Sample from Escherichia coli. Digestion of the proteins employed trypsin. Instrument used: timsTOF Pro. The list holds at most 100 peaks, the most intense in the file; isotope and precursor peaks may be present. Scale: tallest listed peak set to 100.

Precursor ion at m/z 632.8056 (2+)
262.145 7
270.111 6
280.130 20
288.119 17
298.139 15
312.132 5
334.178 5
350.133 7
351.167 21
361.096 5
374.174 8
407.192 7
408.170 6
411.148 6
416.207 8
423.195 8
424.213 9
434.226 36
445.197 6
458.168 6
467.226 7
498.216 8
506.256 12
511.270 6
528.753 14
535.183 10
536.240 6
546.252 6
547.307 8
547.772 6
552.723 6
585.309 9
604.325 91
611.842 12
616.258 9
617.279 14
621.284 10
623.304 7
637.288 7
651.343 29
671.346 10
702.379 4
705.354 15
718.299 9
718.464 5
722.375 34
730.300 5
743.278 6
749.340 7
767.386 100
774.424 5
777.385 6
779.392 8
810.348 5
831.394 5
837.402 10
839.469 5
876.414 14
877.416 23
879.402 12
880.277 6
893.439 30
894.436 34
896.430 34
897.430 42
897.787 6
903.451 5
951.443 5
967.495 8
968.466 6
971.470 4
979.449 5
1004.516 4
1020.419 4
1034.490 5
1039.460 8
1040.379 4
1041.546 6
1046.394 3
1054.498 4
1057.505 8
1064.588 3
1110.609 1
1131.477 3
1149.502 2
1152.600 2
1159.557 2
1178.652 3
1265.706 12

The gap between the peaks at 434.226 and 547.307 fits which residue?
Here the gap is 113.081, a match for leucine or isoleucine (L/I) with its residue mass of 113.084.

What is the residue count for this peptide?
It contains 12 residues.

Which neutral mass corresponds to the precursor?
The expression (m/z − 1.00728) × 2 evaluates to 1263.597 Da.

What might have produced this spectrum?
(-17.03)-QVSAEYGLTADK 0.99

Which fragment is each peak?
{"280.130": "b3-H2O", "288.119": "SAE internal", "298.139": "b3", "350.133": "EYG internal", "351.167": "b4-H2O", "416.207": "y4-H2O", "434.226": "y4", "498.216": "b5", "547.307": "y5", "604.325": "y6", "718.299": "b7", "767.386": "y7", "831.394": "b8", "879.402": "y8-NH3", "896.430": "y8", "1054.498": "y10"}

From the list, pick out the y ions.
y4, y5, y6, y7, y8 and y10.

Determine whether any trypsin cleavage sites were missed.
None were missed.

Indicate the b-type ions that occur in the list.
b3, b5, b7 and b8.